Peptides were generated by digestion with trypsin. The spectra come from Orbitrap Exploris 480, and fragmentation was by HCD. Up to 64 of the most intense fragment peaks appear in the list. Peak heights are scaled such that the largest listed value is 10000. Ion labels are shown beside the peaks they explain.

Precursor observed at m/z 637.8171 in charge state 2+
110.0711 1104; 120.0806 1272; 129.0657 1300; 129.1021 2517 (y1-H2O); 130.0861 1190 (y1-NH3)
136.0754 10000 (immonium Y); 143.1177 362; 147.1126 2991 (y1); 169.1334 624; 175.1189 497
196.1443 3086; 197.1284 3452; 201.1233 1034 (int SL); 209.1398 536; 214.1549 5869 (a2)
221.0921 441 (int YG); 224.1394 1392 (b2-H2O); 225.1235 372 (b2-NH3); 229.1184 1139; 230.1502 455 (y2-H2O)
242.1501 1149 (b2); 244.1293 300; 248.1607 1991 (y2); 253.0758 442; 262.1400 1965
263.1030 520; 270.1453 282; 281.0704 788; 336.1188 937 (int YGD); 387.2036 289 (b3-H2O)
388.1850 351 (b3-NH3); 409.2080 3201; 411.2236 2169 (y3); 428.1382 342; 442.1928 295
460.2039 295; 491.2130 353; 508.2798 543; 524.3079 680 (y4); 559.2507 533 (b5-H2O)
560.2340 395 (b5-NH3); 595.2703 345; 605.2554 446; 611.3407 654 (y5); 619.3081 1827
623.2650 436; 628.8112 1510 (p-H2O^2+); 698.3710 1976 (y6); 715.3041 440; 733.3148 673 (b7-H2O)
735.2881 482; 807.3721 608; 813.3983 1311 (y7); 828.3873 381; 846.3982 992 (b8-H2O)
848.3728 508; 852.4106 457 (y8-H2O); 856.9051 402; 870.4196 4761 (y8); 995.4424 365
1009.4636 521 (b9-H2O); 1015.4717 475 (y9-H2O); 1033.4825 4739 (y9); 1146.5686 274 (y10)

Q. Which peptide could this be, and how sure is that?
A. QIYGDSSLYTK [almost certain]